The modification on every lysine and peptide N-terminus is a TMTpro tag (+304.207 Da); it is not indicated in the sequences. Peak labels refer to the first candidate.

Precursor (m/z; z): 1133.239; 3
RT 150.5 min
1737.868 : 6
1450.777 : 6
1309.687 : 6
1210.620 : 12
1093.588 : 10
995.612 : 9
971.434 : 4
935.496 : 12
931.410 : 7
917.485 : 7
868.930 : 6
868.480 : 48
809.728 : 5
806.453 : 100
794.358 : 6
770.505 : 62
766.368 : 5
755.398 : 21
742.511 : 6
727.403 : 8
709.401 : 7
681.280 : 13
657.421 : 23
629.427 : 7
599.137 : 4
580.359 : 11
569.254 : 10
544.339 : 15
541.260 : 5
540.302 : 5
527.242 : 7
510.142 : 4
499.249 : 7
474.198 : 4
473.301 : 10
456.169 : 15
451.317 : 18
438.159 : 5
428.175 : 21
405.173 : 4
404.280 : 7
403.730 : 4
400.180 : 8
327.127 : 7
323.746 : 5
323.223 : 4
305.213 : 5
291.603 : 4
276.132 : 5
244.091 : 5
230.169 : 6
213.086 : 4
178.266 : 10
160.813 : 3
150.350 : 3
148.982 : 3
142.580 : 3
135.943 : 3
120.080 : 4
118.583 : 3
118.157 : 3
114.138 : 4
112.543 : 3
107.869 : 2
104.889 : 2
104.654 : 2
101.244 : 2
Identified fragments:
  451.317 y1 +K
  580.359 y2 +E
  709.401 y3 +E
  806.453 y4 +P
  403.730 y4^2
  935.496 y5 +E
  1210.620 y7 +FQ
  1309.687 y8 +V
  868.930 y12^2
  404.280 b1 +V
  755.398 b4 +S(+79.97)AI
  868.480 b5 +L
  1093.588 b8 +PGA
  917.485 y5-H2O
  473.301 b2-H3PO4
  544.339 b3-H3PO4
  657.421 b4-H3PO4
  770.505 b5-H3PO4
  995.612 b8-H3PO4
  1450.777 b12-H3PO4
  727.403 a4
  213.086 internal PD
  244.091 internal NE
  276.132 internal FQ
  327.127 internal PDN
  405.173 internal FQE
  428.175 internal PSNE
  456.169 internal PDNE
  527.242 internal PSNEV
  569.254 internal PDNEL
  120.080 immonium F
  305.213 intact tag
Candidate sequences:
1. VS(+79.97)AILPGAPDNELPSNEVFQEPEEK, high, 98%
Calculated monoisotopic mass: 3396.6987 Da | Matched intensity: 75% | Measured neutral mass: 3396.695 Da

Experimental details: The enzyme used for digestion was trypsin. Fragmented using HCD.